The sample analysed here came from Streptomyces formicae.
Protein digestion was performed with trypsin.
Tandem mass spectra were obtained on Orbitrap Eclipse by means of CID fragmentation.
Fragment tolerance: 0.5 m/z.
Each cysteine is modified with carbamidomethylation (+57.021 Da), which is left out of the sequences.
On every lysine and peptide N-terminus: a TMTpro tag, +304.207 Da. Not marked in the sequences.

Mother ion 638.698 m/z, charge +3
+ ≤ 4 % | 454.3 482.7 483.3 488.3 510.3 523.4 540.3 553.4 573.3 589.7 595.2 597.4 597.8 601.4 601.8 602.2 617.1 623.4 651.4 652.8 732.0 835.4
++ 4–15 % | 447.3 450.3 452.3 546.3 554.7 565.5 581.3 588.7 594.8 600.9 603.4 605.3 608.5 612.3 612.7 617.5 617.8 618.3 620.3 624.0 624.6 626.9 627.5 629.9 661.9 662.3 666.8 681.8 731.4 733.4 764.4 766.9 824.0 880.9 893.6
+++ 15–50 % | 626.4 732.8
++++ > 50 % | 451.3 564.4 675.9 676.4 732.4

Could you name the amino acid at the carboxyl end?
Lysine (K)

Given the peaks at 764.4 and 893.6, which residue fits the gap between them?
The gap amounts to 129.2; the matching residue is glutamate (E) at residue mass 129.0.

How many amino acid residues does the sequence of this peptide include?
12 residues in total.

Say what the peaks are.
{"y1": 451.3, "y2": 564.4, "y2+i": 565.5, "b8-H2O^2": 588.7, "b9-H2O^2": 617.5, "b9^2": 626.4, "b3": 651.4, "b10^2": 675.9, "b11^2": 732.8, "b4": 764.4, "b5": 893.6}

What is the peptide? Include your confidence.
FQAIEADDGVLK
Probability: 0.99

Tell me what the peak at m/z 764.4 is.
Ion b4 is the peak at m/z 764.4: the first 4 residues (FQAI), charge 1+.

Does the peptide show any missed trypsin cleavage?
No, none.

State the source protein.
Ribose ABC transporter, periplasmic ribose-binding protein RbsB (KY5_6928, A0A291QKB2), residues 276 to 287.